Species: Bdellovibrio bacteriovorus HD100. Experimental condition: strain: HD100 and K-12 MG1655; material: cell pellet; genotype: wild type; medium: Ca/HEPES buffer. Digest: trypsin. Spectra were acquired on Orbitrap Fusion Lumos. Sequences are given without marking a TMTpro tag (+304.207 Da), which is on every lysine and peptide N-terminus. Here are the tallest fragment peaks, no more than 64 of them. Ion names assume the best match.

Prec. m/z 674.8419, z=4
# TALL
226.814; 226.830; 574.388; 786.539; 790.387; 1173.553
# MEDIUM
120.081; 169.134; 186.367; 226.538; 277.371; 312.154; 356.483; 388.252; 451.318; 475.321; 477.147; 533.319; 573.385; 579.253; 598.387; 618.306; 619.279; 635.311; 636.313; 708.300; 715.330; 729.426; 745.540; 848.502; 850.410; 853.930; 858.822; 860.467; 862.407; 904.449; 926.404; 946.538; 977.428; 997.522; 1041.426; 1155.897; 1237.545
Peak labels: 451.318 y1 +K, 598.387 y2 +F, 729.426 y3 +M, 860.467 y4 +M, 997.522 y5 +H, 853.930 y12 2+, 904.449 y13 2+ +T, 636.313 b3 +DES, 790.387 b5 +PG, 850.410 b14 2+, 618.306 b3-H2O, 120.081 imm F
What it could be:
#1 DESPGVTGAAHMLEHMMFK - almost certain, 99%
Calculated monoisotopic mass: 2695.3417 Da
Precursor mass error: -1.2 ppm
Explained intensity: 25%
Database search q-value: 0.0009
Organism: Bdellovibrio bacteriovorus
Precursor neutral mass: 2695.338 Da